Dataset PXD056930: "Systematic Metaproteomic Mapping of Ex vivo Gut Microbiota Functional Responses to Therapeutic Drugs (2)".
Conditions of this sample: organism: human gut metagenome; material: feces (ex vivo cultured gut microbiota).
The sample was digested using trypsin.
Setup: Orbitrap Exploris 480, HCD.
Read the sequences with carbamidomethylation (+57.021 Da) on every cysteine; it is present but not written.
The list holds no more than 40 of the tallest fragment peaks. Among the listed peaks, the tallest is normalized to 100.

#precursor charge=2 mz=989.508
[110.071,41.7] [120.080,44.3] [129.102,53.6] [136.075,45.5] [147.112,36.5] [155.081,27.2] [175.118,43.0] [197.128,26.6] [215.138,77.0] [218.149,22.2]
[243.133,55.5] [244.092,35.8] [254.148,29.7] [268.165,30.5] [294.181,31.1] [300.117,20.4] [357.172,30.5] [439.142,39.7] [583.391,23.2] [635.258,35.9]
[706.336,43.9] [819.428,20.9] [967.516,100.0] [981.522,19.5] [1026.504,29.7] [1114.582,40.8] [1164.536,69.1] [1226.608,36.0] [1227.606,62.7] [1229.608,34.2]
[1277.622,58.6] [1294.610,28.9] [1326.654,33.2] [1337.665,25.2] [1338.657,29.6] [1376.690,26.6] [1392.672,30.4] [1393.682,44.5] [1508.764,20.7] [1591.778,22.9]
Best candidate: ATLTGGTVISEEIGMELEK 90%
Modified residues: none
Formula: C84H144N20O32S
Calculated mass: 1976.9976 Da
Matched intensity: 26%
Measured neutral mass: 1977.001 Da
Peptide ends: one end was not made by the enzyme
Order not shown by the fragments: A1-T4, G5-T7, S10-E12, G14-E18
Fragment matches: 129.102 [y1-H2O], 147.112 [y1], 155.081 [b2-H2O], 268.165 [b3-H2O], 706.336 [y6], 819.428 [y7], 1164.536 [y10], 1277.622 [y11], 1376.690 [y12], 1591.778 [y15]